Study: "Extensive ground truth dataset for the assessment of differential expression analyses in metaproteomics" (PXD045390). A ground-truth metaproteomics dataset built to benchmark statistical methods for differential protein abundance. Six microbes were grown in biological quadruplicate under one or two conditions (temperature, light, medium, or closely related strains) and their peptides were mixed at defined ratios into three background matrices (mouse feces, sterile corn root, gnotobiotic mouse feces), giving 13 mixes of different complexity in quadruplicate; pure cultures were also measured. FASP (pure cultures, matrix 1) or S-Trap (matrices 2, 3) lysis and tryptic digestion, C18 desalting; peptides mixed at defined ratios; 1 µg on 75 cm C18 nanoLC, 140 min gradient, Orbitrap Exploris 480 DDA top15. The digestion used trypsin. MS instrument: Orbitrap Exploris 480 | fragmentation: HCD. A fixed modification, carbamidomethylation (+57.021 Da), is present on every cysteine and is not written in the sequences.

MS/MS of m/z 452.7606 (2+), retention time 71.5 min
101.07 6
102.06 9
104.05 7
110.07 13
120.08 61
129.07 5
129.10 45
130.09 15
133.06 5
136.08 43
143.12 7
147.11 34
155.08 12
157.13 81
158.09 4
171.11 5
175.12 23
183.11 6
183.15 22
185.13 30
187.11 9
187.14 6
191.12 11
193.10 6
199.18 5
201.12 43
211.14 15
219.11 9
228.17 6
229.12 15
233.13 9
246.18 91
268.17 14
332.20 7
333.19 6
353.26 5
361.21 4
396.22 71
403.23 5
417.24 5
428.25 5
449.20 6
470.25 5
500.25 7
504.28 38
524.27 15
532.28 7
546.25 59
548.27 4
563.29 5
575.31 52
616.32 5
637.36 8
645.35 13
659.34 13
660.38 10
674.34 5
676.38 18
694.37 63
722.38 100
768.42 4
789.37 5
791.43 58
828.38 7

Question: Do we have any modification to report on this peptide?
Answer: No modifications to list.

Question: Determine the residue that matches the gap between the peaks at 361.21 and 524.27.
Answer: The difference is 163.06, which corresponds to tyrosine (Y), residue mass 163.06.

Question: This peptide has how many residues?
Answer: The peptide has 8 residues.

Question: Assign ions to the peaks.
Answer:
y1-H2O 129.10
y1-NH3 130.09
immonium Y 136.08
y1 147.11
a2 183.15
b2 211.14
y2-H2O 228.17
y2 246.18
b3 268.17
y3 361.21
y7²⁺ 396.22
int GIYD 449.20
y4 524.27
int PGIYD 546.25
b6 659.34
y6 694.37
y7 791.43

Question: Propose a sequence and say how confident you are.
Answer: LPGIYDVK
Probability correct: 0.99
Likely co-fragmented peptide: ALFASIER [z=2] - y1 175.12, b2 185.13, b3 332.20, b4 403.23, y3 417.24, y4 504.28, y5 575.31, y6 722.38